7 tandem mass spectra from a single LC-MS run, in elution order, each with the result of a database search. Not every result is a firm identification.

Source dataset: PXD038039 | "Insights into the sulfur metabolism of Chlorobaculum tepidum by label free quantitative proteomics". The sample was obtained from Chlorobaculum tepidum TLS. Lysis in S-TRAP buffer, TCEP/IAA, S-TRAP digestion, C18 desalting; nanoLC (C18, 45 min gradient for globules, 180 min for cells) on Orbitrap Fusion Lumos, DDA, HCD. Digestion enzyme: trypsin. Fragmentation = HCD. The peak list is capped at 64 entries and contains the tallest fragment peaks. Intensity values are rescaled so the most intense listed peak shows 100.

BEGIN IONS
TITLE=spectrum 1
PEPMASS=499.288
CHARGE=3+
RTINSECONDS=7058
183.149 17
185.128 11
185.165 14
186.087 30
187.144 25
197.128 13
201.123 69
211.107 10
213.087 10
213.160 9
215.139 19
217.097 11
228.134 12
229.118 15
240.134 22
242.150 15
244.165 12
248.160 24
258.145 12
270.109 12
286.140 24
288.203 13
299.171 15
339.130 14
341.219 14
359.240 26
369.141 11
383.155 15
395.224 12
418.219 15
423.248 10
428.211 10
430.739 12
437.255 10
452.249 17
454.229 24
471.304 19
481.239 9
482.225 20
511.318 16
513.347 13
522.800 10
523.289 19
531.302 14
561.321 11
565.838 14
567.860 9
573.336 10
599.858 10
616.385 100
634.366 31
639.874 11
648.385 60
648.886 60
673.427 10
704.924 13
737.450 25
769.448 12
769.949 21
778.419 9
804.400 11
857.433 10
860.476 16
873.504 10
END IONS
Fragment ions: 248.160 y2, 395.224 y3, 452.249 y4, 523.289 y5, 565.838 y11++, 634.366 y12++, 423.248 y12+++, 229.118 b2, 860.476 b8, 430.739 b8++, 522.800 b10++, 211.107 b2-H2O, 201.123 a2, 242.150 internal-GLA
Best match: DLHRPGLAIAGFTK
Confidence in the match: probable, 90%
PTMs: none
Chemical formula: C68H110N20O18
Calculated mass: 1494.8307 Da
Source protein: HPr kinase/phosphorylase (hprK, Q8KBZ7)
Observed mass: 1494.842 Da
Residues whose order the peaks leave open: D1-L2, R4-A8, T13-K14

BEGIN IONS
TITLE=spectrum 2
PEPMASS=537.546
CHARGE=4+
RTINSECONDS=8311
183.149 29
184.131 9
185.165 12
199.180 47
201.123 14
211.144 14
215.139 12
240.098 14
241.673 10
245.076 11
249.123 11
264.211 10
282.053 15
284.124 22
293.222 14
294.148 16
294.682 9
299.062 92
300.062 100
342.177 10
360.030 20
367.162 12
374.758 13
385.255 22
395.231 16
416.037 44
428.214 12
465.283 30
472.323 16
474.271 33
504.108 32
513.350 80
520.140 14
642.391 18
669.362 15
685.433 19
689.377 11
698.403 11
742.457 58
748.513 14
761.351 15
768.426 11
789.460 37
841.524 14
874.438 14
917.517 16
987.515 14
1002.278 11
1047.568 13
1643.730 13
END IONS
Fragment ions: 513.350 y4, 642.391 y5, 789.460 y6, 395.231 y6++, 917.517 y7, 874.438 b7, 987.515 b8, 199.180 a2
Best match: LLDM(+15.99)QKEILEQFEPIRK with an M+1 precursor
Confidence in the match: probable, 90%
PTMs: oxidation on M4
Chemical formula: C96H160N24O29S
Calculated mass: 2145.1504 Da
Source protein: Maltokinase (treS, Q8KAR7)
Observed mass: 2146.155 Da (M+1 peak)
Residues whose order the peaks leave open: L1-E7, L9-E10, P14-K17

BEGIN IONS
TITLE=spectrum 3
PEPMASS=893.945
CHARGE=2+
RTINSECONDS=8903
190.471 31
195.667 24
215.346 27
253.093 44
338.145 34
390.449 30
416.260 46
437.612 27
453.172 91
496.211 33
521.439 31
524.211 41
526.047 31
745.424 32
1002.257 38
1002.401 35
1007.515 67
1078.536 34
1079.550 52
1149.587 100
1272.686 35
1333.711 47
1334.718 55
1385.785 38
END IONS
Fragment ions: 1007.515 y9, 1149.587 y11, 1333.711 y13, 338.145 b3, 453.172 b4, 524.211 b5, 496.211 a5, 253.093 internal-HD, 1334.718 y13 isotope
Best match: AEHDALAAAFGLSDELR with an M+1 precursor
Confidence in the match: probable, 90%
PTMs: none
Chemical formula: C77H120N22O27
Calculated mass: 1784.8693 Da
Source protein: UDP-N-acetylglucosamine 2-epimerase, putative (CT2095, Q8KAR1)
Observed mass: 1785.875 Da (M+1 peak)
Residues whose order the peaks leave open: A1-H3, A9-R17

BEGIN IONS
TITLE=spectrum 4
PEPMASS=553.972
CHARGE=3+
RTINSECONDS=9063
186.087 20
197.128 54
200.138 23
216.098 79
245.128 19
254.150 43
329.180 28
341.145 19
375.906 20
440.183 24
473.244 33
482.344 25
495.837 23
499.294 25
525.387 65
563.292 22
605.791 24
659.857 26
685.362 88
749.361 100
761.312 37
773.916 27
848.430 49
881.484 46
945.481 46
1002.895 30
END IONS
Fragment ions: 563.292 y5, 749.361 y7, 848.430 y8, 945.481 y9, 473.244 y9++, 216.098 b2, 329.180 b3, 685.362 y7-CH4SO, 881.484 y9-CH4SO, 254.150 internal-PVG
Best match: TNILASIPVGEAM(+15.99)LGR with an M+2 precursor
Confidence in the match: probable, 90%
PTMs: oxidation on M13
Chemical formula: C71H124N20O23S
Calculated mass: 1656.8869 Da
Source protein: ATP synthase subunit alpha (atpA, Q8KAW8)
Observed mass: 1658.894 Da (M+2 peak)
Residues whose order the peaks leave open: T1-N2, L4-I7, G10-E11, A12-R16

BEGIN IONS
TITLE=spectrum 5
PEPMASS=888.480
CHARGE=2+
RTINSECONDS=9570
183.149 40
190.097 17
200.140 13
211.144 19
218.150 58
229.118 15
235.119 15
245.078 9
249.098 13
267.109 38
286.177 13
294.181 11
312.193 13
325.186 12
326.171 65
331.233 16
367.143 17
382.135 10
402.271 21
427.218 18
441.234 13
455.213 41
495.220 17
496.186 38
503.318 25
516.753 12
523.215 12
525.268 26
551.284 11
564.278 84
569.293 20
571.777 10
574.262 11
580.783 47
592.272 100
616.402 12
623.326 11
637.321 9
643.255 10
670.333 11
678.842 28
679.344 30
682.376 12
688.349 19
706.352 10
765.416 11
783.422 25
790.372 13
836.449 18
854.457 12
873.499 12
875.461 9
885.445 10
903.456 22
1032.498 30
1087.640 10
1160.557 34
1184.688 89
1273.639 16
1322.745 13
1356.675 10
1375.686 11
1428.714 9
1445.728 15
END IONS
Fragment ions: 218.150 y2, 331.233 y3, 402.271 y4, 503.318 y5, 616.402 y6, 873.499 y8, 1087.640 y10, 1184.688 y11, 211.144 b2, 326.171 b3, 455.213 b4, 592.272 b5, 790.372 b7, 903.456 b8, 1032.498 b9, 516.753 b9++, 1160.557 b10, 580.783 b10++, 1273.639 b11, 637.321 b11++, 1445.728 b13, 200.140 y2-H2O, 574.262 b5-H2O, 885.445 b8-H2O, 571.777 b10-H2O++, 1356.675 b12-H2O, 678.842 b12-H2O++, 183.149 a2, 427.218 a4, 564.278 a5, 875.461 a8, 229.118 internal-LD, 235.119 internal-HP, 245.078 internal-DE, 249.098 internal-EH-H2O, 267.109 internal-EH, 286.177 internal-LTA, 294.181 internal-PTI-H2O, 312.193 internal-PTI, 382.135 internal-DEH, 441.234 internal-PTIE, 495.220 internal-LDEH, 569.293 internal-PTIEQ, 682.376 internal-PTIEQL, 679.344 b12-H2O++ isotope
Best match: PLDEHPTIEQLTALAK
Confidence in the match: confident, 99%
PTMs: none
Chemical formula: C79H130N20O26
Calculated mass: 1774.9465 Da
Source protein: Citrate lyase, subunit1 (CT1089, Q8KDG1)
Observed mass: 1774.945 Da
Specificity: one end was not made by the enzyme
Residues whose order the peaks leave open: P1-L2, A15-K16

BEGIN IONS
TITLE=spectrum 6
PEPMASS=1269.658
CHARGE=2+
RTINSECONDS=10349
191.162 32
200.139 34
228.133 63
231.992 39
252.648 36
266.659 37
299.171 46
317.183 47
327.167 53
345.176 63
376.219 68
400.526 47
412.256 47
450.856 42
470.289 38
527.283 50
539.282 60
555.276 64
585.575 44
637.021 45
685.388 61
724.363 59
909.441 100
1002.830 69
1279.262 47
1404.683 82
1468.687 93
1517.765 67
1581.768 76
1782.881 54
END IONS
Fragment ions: 376.219 y4, 539.282 y5, 724.363 y7, 909.441 y9, 1468.687 y15, 1581.768 y16, 345.176 b4, 685.388 b7, 1404.683 y15-CH4SO, 1517.765 y16-CH4SO, 327.167 b4-H2O, 555.276 b6-NH3, 317.183 a4, 200.139 internal-IN-CO, 228.133 internal-IN, 299.171 internal-NIA, 412.256 internal-INIA
Best match: SGSIINIASIIGLM(+15.99)GNAGQANYAASK with an M+1 precursor
Confidence in the match: probable, 90%
PTMs: oxidation on M14
Chemical formula: C108H181N31O37S
Calculated mass: 2536.2955 Da
Source protein: 3-oxoacyl-[acyl-carrier-protein] reductase (fabG, Q8KAP0)
Observed mass: 2537.301 Da (M+1 peak)
Residues whose order the peaks leave open: S1-I4, I5-I7, A8-I10, G12-A17, G18-Q19, A20-N21, A23-K26

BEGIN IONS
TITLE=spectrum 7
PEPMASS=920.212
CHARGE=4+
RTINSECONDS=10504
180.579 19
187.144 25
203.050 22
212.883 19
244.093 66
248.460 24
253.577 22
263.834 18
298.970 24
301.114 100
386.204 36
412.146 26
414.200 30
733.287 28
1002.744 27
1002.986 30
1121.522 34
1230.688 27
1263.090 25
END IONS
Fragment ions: 1121.522 y20++, 244.093 b2, 301.114 b3, 414.200 b4, 386.204 a4
Best match: DQGIVVNEPTIVAVESESGQLLAFGHEALNM(+15.99)HQK with an M+1 precursor
Confidence in the match: possible, 55%
Observed mass: 3676.819 Da (M+1 peak)